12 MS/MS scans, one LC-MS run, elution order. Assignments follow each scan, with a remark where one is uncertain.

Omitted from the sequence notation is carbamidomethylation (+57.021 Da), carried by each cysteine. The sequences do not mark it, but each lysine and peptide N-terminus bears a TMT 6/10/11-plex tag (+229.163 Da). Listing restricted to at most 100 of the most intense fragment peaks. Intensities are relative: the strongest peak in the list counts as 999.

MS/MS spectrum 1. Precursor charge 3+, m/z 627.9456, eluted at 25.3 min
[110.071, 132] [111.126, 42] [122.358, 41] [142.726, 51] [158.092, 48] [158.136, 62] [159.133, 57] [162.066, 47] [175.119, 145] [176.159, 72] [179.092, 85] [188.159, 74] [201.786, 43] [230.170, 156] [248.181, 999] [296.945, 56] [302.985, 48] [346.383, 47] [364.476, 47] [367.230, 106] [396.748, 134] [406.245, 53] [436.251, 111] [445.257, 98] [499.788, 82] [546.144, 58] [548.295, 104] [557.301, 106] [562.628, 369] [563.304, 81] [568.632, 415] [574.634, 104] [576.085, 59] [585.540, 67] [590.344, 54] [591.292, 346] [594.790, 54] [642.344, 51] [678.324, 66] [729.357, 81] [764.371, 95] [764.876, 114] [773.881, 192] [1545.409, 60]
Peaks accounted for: none
Likeliest peptide: no reliable match

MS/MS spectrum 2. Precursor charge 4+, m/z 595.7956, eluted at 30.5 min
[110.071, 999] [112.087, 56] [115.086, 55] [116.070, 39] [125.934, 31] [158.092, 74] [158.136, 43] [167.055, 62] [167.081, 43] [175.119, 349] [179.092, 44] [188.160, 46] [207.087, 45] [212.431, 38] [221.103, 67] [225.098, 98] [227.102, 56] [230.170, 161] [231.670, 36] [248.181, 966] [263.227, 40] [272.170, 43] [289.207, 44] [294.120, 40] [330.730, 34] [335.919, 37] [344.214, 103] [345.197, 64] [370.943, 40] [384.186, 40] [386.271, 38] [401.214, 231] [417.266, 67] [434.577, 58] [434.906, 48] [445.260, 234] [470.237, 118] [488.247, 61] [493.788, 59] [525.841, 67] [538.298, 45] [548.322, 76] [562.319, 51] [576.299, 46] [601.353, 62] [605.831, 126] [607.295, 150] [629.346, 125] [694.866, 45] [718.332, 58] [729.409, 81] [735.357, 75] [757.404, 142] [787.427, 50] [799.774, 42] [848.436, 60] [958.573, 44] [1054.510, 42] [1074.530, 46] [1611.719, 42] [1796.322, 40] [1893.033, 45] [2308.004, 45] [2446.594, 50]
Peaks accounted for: none
Likeliest peptide: unidentified

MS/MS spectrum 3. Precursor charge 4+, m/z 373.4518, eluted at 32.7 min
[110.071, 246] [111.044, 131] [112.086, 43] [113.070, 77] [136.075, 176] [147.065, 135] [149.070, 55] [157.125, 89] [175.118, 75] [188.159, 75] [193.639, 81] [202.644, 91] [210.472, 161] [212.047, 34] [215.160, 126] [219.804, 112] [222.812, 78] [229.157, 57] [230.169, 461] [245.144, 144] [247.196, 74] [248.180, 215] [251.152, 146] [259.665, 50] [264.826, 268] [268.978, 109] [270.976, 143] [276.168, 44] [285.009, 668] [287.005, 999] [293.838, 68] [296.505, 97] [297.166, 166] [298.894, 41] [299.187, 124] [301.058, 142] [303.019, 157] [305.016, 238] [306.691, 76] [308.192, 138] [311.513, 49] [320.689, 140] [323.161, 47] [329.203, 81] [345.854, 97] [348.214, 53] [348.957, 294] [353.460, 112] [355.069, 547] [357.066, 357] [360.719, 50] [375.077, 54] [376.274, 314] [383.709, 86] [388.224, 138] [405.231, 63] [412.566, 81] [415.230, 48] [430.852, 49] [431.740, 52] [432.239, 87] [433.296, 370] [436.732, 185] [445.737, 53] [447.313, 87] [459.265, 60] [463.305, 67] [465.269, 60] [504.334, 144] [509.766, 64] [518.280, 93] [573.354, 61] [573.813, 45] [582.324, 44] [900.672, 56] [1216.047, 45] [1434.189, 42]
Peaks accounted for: immonium R-NH3 (112.086), immonium Y (136.075), b1++ (193.639), b3+++ (219.804), cleaved tag (230.169), b2++ (251.152), b3-NH3++ (320.689), b3++ (329.203), prec-H3PO4++++ (348.957), y1 (376.274), y2 (433.296), y3 (504.334), y4-H3PO4 (573.354)
Likeliest peptide: RDRYS(+79.97)AGK [45%]; or RDRY(+79.97)SAGK [20%]

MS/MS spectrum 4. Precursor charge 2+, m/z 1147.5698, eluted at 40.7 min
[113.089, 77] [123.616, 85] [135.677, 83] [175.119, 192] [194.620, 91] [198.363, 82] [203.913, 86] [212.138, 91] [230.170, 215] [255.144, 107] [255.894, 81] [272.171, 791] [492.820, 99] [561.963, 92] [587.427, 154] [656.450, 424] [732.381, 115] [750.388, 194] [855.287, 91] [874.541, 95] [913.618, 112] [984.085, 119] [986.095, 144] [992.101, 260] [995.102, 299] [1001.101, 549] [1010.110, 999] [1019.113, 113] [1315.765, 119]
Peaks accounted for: y1 (175.119), cleaved tag (230.170), y2-NH3 (255.144), y2 (272.171), b1 (587.427)
Likeliest peptide: KDHPDY(+79.97)KY(+79.97)QPR [50%]

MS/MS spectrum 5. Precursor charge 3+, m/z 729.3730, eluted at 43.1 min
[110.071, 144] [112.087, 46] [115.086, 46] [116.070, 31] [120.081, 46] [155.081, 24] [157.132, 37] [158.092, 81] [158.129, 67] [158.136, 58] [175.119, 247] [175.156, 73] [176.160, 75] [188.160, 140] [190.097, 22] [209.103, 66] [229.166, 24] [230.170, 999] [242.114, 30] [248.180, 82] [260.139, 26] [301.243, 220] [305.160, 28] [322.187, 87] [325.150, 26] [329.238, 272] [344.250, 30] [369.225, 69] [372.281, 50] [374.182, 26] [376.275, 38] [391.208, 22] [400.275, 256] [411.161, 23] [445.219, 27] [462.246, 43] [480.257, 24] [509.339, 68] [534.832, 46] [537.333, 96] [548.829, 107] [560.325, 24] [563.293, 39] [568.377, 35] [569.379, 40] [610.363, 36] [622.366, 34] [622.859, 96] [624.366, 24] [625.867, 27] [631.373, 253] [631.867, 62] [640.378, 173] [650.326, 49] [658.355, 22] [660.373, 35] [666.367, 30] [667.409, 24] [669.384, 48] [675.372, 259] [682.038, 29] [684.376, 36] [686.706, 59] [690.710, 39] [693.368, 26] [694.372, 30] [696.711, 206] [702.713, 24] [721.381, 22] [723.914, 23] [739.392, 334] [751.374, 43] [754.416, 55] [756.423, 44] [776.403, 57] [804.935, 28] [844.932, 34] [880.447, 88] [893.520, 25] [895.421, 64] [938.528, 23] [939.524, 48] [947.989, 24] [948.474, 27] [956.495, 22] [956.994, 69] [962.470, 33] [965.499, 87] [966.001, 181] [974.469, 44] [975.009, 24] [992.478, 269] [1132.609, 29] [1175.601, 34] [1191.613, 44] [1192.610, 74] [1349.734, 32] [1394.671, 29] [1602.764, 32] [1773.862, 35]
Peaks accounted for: immonium H (110.071), immonium R-NH3 (112.087), immonium F (120.081), PG internal (155.081), y1-NH3 (158.092), y1 (175.119), AH internal (209.103), cleaved tag (230.170), PGS internal (242.114), a1 (301.243), y2-NH3 (305.160), y2 (322.187), b1 (329.238), a2 (372.281), y3-H2O (391.208), b2 (400.275), AHSD internal (411.161), y4-H2O (462.246), y4 (480.257), a3 (509.339), b3 (537.333), b6++ (548.829), SDK internal (560.325), y5-H2O (563.293), b4 (624.366), b8++ (625.867), y6-H3PO4 (650.326), b9-H2O++ (660.373), b9++ (669.384), y11-H3PO4++ (675.372), prec-H3PO4+++ (696.711), b5-H2O (721.381), b5 (739.392), y7-H3PO4 (751.374), b11-H3PO4++ (754.416), y13-H3PO4++ (776.403), b12-H3PO4++ (804.935), b13-H2O++ (880.447), y9-H3PO4 (895.421), y10-H3PO4 (992.478), y11-H3PO4 (1349.734)
Likeliest peptide: VAHSDKPGSTS(+79.97)TASFR [40%]; or VAHSDKPGSTSTAS(+79.97)FR [30%]; or VAHSDKPGSTST(+79.97)ASFR [25%]

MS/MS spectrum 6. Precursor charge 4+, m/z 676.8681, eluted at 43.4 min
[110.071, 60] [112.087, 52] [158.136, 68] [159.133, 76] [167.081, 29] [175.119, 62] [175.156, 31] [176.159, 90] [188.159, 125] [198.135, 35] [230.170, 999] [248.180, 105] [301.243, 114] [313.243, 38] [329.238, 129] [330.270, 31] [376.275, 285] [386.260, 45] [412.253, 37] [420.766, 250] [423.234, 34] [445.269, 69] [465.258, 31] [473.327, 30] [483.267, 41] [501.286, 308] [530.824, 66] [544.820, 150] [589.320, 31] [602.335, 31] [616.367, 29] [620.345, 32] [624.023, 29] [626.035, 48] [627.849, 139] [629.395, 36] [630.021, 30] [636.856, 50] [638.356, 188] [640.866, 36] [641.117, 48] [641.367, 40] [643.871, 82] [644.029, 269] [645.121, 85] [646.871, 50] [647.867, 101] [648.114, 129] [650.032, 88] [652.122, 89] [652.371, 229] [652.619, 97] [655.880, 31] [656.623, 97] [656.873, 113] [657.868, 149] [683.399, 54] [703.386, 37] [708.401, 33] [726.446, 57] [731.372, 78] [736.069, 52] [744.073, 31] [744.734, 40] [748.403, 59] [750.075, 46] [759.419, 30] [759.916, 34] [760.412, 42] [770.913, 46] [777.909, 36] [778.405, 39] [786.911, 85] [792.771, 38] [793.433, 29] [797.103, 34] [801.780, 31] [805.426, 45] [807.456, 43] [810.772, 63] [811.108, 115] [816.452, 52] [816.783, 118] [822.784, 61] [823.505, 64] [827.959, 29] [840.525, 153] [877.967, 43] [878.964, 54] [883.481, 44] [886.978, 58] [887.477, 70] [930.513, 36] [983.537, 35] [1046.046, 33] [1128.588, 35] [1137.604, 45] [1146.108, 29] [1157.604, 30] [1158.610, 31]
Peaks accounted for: none
Likeliest peptide: no reliable match

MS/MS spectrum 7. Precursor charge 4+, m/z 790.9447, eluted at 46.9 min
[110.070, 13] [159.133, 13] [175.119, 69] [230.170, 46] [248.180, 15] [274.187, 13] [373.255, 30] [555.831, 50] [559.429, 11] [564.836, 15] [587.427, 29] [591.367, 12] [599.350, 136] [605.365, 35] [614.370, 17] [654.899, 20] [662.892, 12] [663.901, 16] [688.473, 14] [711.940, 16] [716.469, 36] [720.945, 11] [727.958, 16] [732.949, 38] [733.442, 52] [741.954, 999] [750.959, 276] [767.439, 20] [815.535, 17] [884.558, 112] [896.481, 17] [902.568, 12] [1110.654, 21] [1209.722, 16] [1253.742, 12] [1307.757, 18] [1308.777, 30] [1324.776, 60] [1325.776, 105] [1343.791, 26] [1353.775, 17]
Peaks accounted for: none
Likeliest peptide: not identified

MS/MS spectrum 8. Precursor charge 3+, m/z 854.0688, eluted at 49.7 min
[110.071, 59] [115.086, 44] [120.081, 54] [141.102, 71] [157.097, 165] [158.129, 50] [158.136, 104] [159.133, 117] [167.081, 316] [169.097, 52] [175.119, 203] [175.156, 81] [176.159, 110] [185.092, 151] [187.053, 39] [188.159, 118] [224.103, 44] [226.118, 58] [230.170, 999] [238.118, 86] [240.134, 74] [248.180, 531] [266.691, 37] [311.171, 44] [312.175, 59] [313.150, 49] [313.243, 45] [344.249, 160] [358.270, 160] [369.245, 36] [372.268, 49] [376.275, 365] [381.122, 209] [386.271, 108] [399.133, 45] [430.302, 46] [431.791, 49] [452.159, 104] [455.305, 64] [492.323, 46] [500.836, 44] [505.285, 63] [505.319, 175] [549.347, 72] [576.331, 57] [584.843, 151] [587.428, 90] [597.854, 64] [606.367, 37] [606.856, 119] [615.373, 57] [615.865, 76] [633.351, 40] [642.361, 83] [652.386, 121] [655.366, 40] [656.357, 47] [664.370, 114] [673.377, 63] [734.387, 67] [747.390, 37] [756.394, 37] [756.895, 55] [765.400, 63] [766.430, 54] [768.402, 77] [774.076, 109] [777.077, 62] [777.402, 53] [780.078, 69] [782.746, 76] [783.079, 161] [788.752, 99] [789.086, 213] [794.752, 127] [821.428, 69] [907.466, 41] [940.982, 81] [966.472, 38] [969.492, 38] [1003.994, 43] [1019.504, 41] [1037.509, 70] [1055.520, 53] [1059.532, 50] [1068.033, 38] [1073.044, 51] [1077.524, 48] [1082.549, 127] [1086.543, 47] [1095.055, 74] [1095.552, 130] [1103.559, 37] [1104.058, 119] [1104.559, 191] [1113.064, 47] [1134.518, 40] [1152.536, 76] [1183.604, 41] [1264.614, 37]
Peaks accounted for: immonium F (120.081), cleaved tag (230.170), b2++ (372.268), y1 (376.275), b1 (386.271), b4-H3PO4++ (455.305), y2 (505.319), b6-H3PO4++ (549.347), b7-H3PO4++ (606.856), y3 (652.386), b8-H3PO4++ (664.370), b10-H3PO4++ (765.400), y4 (766.430), y7-H3PO4 (1037.509), y8-H3PO4 (1152.536)
Likeliest peptide: RKPS(+79.97)TSDDSDS(+79.97)NFEK [80%]; or RKPSTS(+79.97)DDSDS(+79.97)NFEK [10%]

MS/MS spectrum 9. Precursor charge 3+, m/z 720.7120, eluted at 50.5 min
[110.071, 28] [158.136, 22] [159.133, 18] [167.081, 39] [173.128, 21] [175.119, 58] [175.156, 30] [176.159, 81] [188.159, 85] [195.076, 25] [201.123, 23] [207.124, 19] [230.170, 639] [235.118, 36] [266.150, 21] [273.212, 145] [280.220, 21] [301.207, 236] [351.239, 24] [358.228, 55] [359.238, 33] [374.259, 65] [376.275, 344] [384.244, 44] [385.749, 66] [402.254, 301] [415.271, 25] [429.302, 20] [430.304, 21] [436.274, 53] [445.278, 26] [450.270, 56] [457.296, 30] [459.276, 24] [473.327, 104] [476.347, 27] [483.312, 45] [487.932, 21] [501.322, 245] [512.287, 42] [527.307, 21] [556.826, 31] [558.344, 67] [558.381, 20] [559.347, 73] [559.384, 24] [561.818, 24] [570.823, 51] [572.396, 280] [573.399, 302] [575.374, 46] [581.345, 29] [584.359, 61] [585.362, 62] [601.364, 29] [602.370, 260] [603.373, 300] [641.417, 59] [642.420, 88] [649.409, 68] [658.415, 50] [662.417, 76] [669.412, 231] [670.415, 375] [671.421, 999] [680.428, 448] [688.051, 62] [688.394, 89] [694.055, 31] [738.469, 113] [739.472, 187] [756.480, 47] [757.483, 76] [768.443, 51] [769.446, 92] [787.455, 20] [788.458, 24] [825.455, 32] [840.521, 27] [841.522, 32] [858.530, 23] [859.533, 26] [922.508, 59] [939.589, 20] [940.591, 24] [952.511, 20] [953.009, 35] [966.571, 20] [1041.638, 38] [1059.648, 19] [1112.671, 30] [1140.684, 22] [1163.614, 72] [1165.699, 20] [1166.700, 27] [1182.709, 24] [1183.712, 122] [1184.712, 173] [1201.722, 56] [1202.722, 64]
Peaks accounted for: immonium H (110.071), y1 (175.119), cleaved tag (230.170), b2++ (351.239), y3 (359.238), b3-H3PO4++ (385.749), b4-H3PO4++ (450.270), b6-H3PO4++ (527.307), b7-H3PO4++ (570.823), y5 (601.364), prec-H3PO4+++ (688.051), y6 (688.394), y7 (825.455), y8 (922.508), y11 (1163.614)
Likeliest peptide: KNS(+79.97)EPGSPHSLEALR [90%]

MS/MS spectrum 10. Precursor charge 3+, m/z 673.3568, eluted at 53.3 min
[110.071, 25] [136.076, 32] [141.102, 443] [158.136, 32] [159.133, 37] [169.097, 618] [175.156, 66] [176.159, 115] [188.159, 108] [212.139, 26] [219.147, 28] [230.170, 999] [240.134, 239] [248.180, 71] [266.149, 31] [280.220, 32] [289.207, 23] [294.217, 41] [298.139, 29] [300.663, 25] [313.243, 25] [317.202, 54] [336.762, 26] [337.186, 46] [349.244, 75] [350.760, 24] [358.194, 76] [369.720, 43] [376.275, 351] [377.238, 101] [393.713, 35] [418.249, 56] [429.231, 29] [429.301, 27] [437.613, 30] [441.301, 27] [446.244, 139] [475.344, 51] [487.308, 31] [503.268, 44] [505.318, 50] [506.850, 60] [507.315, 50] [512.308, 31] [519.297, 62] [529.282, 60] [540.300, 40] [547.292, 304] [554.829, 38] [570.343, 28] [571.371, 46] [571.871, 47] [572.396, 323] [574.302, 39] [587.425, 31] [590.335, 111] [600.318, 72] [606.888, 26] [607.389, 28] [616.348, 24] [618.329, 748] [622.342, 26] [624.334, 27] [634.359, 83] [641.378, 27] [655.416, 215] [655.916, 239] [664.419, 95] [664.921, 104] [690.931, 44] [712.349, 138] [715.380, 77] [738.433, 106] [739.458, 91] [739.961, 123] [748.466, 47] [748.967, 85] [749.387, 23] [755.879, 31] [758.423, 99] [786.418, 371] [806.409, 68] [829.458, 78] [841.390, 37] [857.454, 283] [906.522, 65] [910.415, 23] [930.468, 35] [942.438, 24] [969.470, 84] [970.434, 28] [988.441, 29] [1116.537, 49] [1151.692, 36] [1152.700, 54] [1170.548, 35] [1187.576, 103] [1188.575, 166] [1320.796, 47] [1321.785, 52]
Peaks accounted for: none
Likeliest peptide: no reliable match

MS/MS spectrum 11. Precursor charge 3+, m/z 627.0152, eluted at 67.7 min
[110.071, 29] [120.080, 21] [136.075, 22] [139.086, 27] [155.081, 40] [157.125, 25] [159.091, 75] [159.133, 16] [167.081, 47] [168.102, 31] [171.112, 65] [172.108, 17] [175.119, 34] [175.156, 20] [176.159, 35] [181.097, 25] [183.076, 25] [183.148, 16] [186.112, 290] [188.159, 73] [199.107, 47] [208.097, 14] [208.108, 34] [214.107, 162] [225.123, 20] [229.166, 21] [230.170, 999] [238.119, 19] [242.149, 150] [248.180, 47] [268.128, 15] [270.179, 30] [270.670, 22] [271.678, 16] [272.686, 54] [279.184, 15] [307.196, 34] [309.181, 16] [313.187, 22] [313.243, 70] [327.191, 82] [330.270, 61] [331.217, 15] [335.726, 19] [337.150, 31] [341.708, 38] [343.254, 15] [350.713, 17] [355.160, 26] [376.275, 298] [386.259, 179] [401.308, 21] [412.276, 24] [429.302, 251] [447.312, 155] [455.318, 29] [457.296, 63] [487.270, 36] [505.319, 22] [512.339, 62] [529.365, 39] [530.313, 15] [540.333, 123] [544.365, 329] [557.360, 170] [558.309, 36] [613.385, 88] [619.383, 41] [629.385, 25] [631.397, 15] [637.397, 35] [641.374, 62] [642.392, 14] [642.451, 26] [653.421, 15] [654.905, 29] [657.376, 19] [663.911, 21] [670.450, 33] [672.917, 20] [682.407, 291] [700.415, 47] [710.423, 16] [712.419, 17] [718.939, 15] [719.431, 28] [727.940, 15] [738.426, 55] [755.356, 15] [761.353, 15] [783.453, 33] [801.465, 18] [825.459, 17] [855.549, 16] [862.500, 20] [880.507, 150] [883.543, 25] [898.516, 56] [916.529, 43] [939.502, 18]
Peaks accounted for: none
Likeliest peptide: none found

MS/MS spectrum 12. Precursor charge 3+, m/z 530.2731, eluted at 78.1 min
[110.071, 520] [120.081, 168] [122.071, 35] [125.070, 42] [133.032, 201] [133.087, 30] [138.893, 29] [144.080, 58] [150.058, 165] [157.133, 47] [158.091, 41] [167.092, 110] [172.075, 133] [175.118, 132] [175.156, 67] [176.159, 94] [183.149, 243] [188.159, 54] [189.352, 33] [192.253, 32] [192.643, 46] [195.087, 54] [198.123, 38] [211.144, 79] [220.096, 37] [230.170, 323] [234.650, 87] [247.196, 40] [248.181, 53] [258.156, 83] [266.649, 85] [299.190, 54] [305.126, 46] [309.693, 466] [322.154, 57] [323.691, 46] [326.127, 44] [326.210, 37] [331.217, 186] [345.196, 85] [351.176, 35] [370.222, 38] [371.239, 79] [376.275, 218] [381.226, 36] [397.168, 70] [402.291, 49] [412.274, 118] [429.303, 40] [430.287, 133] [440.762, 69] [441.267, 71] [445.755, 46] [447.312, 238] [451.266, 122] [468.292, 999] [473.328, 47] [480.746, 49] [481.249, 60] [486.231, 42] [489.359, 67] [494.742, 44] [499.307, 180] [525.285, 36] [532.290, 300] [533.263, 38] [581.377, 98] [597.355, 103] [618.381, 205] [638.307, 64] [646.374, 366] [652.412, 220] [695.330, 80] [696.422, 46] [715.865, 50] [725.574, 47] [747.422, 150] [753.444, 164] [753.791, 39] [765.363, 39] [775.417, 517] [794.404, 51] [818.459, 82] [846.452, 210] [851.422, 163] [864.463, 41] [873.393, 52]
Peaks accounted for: immonium F (120.081), y1-NH3 (158.091), y1 (175.118), cleaved tag (230.170), y4-CH4SO++ (234.650), y2-CH4SO (258.156), y4++ (266.649), y2-NH3 (305.126), y2 (322.154), b1 (331.217), y3-CH4SO (371.239), a2 (402.291), b2-H2O (412.274), b2 (430.287), y4-CH4SO (468.292), b3-H3PO4 (499.307), y4 (532.290), y5-CH4SO (581.377), b4-H3PO4 (646.374), y6-CH4SO (652.412), b5-H3PO4 (775.417), b6-H3PO4 (846.452), b5 (873.393)
Likeliest peptide: TVS(+79.97)FEALPIM(+15.99)R [95%]

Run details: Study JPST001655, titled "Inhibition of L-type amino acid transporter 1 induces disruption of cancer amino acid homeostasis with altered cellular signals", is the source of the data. The sample is from Homo sapiens. Experimental condition: material: biliary tract cancer cells; strain: KKU-213; time: 30 min; extract: Fe(III)-IMAC phosphopeptide enrichment. Peptides were generated by digestion with trypsin. The measurements were made on Q Exactive.